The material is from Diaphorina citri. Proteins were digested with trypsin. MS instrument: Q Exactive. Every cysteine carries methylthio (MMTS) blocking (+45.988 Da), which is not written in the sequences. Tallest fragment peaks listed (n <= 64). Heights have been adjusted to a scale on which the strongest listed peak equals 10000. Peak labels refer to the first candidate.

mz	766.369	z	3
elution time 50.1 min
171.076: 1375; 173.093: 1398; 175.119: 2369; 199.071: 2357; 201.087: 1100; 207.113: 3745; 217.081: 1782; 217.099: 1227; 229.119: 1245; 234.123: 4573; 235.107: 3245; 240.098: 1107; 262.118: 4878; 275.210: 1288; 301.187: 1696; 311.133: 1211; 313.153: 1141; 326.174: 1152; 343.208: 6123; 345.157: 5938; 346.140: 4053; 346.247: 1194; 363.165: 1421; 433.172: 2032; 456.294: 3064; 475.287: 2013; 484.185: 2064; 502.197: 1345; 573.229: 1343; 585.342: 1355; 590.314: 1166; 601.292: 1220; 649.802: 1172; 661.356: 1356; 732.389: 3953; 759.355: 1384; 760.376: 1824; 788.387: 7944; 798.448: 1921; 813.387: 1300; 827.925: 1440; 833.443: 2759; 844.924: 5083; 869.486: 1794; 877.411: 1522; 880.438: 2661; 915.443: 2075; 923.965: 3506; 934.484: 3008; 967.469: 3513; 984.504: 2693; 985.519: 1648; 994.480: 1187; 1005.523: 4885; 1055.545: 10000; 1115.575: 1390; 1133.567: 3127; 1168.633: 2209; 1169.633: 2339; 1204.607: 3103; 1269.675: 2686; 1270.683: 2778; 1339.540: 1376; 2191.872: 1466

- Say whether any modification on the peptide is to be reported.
  No, none to report.

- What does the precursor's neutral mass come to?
  2296.085 Da = 3 × (m/z − 1.00728).

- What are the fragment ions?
  y2+ +KK 275.21; y3+ +A 346.25; y4+ +E 475.29; y5+ +D 590.31; y6+ +A 661.36; y7+ +A 732.39; y8+ +T 833.44; y9+ +T 934.48; y10+ +A 1005.52; y11+ +Q 1133.57; y12+ +A 1204.61; y16++ 788.39; y17++ +L 844.92; y18++ +A 880.44; y19++ +S 923.97; y20++ +S 967.47; b2+ +ES 217.08; y11-H2O+ 1115.58; y19-NH3++ 915.44; b2-H2O+ 199.07; b3-H2O+ 346.14; b4-H2O+ 433.17; prec-H2O+++ 760.38; internal AT 173.09; internal AE 201.09; internal SF-CO 207.11; internal SF-H2O 217.10; internal SF 235.11

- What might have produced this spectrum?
    ESFSSALGNAEAQATTAADEAKK (99%)
Likely interfering peptide: NFTIADANVEIPAR (2+, m/z 765.90): y1+ 175.12; b2+ 262.12; y3+ 343.21; b3+ 363.17; y4+ 456.29; y7+ 798.45; y8+ 869.49; y9+ 984.50; y10+ 1055.55; y11+ 1168.63; y12+ 1269.68